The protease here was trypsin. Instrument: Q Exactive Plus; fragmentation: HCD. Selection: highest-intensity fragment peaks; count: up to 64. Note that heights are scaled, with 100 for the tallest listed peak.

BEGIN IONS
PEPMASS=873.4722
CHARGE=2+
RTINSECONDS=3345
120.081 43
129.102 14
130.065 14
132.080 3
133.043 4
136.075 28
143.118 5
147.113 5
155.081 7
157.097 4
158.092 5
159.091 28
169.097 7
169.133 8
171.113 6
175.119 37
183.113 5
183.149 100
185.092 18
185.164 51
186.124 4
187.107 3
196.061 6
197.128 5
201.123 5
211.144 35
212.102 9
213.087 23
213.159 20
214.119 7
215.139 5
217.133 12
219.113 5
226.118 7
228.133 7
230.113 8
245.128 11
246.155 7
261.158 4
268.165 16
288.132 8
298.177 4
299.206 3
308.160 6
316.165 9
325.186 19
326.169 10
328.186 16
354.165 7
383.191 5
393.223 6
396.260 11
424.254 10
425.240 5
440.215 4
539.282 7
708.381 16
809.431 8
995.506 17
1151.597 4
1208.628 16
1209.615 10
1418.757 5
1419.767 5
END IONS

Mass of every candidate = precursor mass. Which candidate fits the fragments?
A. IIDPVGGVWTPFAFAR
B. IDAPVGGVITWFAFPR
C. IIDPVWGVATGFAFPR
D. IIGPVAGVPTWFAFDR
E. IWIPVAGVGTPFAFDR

Candidate A. Matched fragment ions of the b and y series: 8 for A, 1 for B, 2 for C, 1 for D and 1 for E.

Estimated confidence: high
Peak labels: Imm-F = 120.081, y1-NH3 = 158.092, Imm-W = 159.091, y1 = 175.119, int VGG = 214.119, y2 = 246.155, int PFA = 316.165, int IDP = 326.169, y3 = 393.223, int IDPV = 425.240, y9-NH3++ = 539.282, y6 = 708.381, y7 = 809.431, y8 = 995.506, y10 = 1151.597, y11 = 1208.628